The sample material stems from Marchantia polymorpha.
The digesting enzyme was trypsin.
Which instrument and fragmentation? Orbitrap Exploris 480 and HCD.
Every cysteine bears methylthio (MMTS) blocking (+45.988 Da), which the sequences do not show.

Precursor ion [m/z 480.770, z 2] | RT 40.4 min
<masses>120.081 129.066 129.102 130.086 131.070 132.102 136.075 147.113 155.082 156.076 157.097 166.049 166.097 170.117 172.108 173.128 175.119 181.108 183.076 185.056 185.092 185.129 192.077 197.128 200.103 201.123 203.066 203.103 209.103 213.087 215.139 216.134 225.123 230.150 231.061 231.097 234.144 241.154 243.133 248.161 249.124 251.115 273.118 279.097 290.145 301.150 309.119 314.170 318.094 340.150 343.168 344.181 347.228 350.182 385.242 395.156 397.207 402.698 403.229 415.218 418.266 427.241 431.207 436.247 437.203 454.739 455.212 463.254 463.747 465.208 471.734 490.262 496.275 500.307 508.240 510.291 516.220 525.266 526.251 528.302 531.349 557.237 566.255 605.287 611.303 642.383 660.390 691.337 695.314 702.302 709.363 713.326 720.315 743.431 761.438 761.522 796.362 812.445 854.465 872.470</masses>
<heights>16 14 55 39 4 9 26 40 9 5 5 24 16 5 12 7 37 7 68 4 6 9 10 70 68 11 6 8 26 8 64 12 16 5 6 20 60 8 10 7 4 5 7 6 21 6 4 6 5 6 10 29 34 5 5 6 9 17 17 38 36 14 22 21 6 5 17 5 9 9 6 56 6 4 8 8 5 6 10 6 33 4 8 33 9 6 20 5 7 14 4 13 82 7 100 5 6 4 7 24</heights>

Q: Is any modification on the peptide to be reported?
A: Negative.

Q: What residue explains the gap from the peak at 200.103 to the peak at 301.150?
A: The match is threonine (T): gap 101.047, residue mass 101.048.

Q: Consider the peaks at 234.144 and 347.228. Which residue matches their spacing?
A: A gap of 113.084 fits leucine or isoleucine (L/I), residue mass 113.084.

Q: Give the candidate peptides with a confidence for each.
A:
1. AQTELALSK 99%

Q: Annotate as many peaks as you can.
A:
129.102	y1-H2O
130.086	y1-NH3
147.113	y1
172.108	a2
183.076	b2-NH3
200.103	b2
201.123	y4-NH3++
216.134	y2-H2O
234.144	y2
301.150	b3
314.170	internal-ELA
344.181	internal-TEL
347.228	y3
385.242	internal-LALS
415.218	internal-TELA
418.266	y4
436.247	y8-H2O++
525.266	b5-H2O
526.251	b5-NH3
531.349	y5
642.383	y6-H2O
660.390	y6
743.431	y7-H2O
761.438	y7
872.470	y8-NH3

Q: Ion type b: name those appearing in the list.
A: b2 and b3.

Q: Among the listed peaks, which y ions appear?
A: y1, y2, y3, y4, y5, y6 and y7.